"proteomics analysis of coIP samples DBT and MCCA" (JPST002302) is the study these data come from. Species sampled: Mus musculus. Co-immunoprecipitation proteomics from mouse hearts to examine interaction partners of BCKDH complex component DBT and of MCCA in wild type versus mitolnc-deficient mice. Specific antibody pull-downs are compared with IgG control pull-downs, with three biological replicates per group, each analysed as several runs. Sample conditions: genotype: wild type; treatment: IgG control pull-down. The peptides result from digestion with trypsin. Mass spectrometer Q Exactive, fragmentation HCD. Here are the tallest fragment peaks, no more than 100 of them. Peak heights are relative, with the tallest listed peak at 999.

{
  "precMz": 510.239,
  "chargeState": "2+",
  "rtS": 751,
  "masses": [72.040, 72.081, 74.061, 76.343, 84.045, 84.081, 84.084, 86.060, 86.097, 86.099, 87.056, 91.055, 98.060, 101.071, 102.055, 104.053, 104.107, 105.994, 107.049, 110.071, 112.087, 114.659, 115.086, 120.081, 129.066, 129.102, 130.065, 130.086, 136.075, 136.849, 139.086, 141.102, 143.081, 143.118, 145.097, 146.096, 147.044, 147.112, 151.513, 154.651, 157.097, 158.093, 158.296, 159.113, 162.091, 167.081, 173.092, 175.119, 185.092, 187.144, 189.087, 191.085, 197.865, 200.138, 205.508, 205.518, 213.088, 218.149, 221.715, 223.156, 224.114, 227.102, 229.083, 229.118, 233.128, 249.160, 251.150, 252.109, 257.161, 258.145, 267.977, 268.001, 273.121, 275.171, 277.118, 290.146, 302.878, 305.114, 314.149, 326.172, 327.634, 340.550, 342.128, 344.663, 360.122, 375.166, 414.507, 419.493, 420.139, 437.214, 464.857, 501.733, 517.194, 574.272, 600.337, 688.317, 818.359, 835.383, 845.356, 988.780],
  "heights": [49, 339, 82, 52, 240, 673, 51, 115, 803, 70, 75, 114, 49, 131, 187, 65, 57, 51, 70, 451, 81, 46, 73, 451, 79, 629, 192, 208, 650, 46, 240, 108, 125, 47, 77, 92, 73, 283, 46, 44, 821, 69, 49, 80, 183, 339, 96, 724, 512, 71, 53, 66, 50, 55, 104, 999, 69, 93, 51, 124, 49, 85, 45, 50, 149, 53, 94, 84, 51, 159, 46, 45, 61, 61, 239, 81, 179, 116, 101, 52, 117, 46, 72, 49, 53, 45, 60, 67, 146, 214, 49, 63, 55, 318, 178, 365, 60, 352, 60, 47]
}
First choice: [Delta:H(2)C(2)]-ASFNHFDR
Confidence: 80%
Fragment annotation:
ion	m/z
y1 +R	175.12
y2 +D	290.15
y3 +F	437.21
y4 +H	574.27
y5 +N	688.32
y5(2+)	344.66
y6 +F	835.38
b1 +[Delta:H(2)C(2)]-A	98.06
b2 +S	185.09
b7	845.36
y1-NH3	158.09
y2-NH3	273.12
y6-NH3	818.36
b2-H2O	167.08
b3-H2O	314.15
a2	157.10
immonium N	87.06
immonium H	110.07
immonium R-NH3	112.09
immonium F	120.08